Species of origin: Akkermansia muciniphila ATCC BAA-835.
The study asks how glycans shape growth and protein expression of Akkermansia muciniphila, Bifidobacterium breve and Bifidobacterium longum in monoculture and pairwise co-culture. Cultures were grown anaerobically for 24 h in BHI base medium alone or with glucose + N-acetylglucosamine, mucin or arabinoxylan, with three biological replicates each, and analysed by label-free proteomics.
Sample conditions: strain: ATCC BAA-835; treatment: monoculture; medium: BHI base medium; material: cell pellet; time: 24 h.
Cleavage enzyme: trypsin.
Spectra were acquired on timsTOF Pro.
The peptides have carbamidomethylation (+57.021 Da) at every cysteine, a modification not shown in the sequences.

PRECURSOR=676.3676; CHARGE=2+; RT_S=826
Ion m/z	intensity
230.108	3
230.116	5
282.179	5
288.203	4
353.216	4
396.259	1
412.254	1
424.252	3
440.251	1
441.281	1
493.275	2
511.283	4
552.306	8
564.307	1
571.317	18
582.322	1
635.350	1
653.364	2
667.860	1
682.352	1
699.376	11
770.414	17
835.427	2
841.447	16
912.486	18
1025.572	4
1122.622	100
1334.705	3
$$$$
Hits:
  TQPLAAAQPADLR [almost certain, 99%]
Error: -3.6 ppm; Matched intensity: 93%; Bonds covered: 8 of 12; Precursor neutral mass: 1350.721 Da; Order not shown by the fragments: T1-Q2, P9-D11, L12-R13
Identified fragments:
y2 +LR	288.203
y5 +PAD	571.317
y6 +Q	699.376
y7 +A	770.414
y8 +A	841.447
y9 +A	912.486
y10 +L	1025.572
y11 +P	1122.622
b2 +TQ	230.116
b4 +PL	440.251
b5 +A	511.283
b6 +A	582.322
b7 +A	653.364
y6-NH3	682.352
b5-H2O	493.275
b6-H2O	564.307
b7-H2O	635.350
a4	412.254
parent-NH3 2+	667.860
internal PLA	282.179
internal PLAA	353.216
internal PLAAA	424.252